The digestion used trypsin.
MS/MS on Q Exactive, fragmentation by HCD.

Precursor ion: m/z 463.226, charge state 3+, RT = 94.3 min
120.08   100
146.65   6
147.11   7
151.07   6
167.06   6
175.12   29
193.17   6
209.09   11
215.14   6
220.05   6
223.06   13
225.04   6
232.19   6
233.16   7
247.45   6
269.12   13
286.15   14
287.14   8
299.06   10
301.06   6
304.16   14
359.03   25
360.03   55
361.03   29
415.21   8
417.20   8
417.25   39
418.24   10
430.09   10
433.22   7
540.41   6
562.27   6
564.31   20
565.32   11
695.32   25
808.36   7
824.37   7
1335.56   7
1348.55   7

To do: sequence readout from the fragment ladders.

The 3+ precursor at m/z 463.226 corresponds to a neutral mass of 1386.656 Da.

y ions read from the C-terminal end; the starting point is water plus a proton (19.018):
y1 175.12: +156.10 = R
y2 304.16: +129.04 = E
y3 417.25: +113.09 = L/I
y4 564.31: +147.06 = F
Interval from the last y ion to the full peptide (MH+): 823.35 = an unresolved gap

The b ions, taken from the N-terminus, build up from a proton (1.007):
b2 286.15: +285.14 = a gap consistent with E + R, or V + W
b3 433.22: +147.07 = F
b5 695.32: +262.10 = a gap consistent with D + F, or M + M
b6 824.37: +129.05 = E

The steps fix [285.14 Da]F[262.10 Da]EFLER, where a mass stands for residues that they leave open. Any L could be I.

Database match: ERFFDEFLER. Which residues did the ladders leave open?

The gap of 285.14 is ER, calculated 285.144.
The gap of 262.10 is FD, calculated 262.095.
Peptide mass: 1386.657 Da (calculated).

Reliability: firm, 99%
Annotated peaks:
y1: 175.12
y2: 304.16
y3: 417.25
y4: 564.31
b2: 286.15
b3: 433.22
b5: 695.32
b6: 824.37
y2-NH3: 287.14
b2-NH3: 269.12
b3-H2O: 415.21
b4-H2O: 562.27
imm. F: 120.08